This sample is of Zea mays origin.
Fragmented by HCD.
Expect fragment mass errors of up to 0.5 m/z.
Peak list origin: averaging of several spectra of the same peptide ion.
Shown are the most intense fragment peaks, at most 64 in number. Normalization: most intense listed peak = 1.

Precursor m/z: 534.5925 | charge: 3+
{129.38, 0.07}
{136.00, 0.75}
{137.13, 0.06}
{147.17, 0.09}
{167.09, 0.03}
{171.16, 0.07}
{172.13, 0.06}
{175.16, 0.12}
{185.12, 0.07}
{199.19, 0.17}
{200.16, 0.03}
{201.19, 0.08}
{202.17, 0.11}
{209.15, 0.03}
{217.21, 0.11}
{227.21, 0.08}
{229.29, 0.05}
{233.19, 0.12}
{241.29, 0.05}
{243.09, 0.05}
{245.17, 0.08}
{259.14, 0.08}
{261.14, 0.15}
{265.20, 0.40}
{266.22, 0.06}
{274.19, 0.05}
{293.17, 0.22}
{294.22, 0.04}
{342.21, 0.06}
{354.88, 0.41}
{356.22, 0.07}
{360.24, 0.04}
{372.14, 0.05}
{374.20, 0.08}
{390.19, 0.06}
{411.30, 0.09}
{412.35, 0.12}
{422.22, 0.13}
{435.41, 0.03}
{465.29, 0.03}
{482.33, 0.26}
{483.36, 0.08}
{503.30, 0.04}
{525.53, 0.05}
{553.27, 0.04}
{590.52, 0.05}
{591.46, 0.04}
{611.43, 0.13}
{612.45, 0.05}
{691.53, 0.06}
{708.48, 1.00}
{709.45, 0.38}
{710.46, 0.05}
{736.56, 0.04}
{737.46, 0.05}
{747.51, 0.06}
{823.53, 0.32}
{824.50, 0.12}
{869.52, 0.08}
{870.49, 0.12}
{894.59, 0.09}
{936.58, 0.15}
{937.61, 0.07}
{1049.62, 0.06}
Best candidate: YEEMLIDPEAHVR
Posterior probability: 0.99
Other possibilities: none found
Modified residues: none
Formula: C70H108N18O23S
Share of listed intensity explained: 66%
Cleavages seen: 11 of 12
Labelled peaks: 136.00 Y immonium | 147.17 b2++ | 175.16 y1 | 265.20 a2 | 274.19 y2 | 293.17 b2 | 354.88 y6++ | 411.30 y3 | 412.35 y7++ | 422.22 b3 | 465.29 y4-NH3 | 482.33 y4 | 483.36 y4 isotope | 525.53 y9++ | 553.27 b4 | 611.43 y5 | 612.45 y5 isotope | 708.48 y6 | 709.45 y6 isotope | 823.53 y7 | 824.50 y7 isotope | 894.59 b7 | 936.58 y8 | 937.61 y8 isotope | 1049.62 y9